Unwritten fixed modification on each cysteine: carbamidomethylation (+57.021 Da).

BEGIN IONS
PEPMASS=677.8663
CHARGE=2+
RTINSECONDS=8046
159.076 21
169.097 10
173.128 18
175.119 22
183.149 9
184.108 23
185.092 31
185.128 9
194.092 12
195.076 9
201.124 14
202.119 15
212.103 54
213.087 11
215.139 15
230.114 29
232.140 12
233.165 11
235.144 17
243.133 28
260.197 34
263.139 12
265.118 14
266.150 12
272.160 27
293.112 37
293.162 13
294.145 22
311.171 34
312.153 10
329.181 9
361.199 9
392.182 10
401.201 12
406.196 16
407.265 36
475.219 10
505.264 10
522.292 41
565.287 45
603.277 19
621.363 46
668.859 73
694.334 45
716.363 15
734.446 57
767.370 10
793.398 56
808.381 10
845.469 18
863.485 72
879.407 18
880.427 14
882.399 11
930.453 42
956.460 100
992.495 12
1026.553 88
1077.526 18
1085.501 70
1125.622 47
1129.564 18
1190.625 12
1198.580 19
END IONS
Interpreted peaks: internal TV-CO at 173.128, internal TV at 201.124, a2 at 202.119, b2-H2O at 212.103, b2-NH3 at 213.087, internal EI-CO at 215.139, b2 at 230.114, internal VY-CO at 235.144, internal EI at 243.133, y2 at 260.197, internal VY at 263.139, internal YE-CO at 265.118, internal YE at 293.112, b3-H2O at 311.171, b3-NH3 at 312.153, b3 at 329.181, internal VYE at 392.182, internal YEI at 406.196, y3 at 407.265, b4-NH3 at 475.219, y4-NH3 at 505.264, y4 at 522.292, b5-H2O at 603.277, y5 at 621.363, precursor-H2O²⁺ at 668.859, b6-H2O at 716.363, y6 at 734.446, y7-H2O at 845.469, y7 at 863.485, b8-H2O at 930.453, y8 at 1026.553, b9-H2O at 1077.526, y9 at 1125.622
Top candidate: QTVYEIVDFLK
Match probability: 99%
Formula: C64H99N13O19
Calculated monoisotopic mass: 1353.7180 Da
Precursor error: +0.0 ppm
Explained intensity: 58%
Source protein: Spermatogenesis-associated protein 20-like TRX domain-containing protein (aq_2146, O67902)
Residues: 294-304
Species: Aquifex aeolicus
Further peaks fit a co-eluting peptide: SALEYVEGFWR [z=2] - b2 at 159.076, y1 at 175.119, b3 at 272.160, y2 at 361.199, b4 at 401.201, y4 at 565.287, y5 at 694.334, y6 at 793.398, y7 at 956.460, y8 at 1085.501

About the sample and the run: In terms of species, the sample is from Aquifex aeolicus. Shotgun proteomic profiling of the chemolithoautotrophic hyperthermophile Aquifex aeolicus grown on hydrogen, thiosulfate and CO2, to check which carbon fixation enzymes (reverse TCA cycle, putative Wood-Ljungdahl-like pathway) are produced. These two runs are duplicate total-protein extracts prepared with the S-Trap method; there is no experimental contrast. Sample details: strain: VF5; material: cells; medium: SME mineral medium with H2/CO2 and thiosulfate; time: late exponential phase; extract: soluble fraction. Protease used: trypsin. The spectra come from Q Exactive, and fragmentation was by HCD.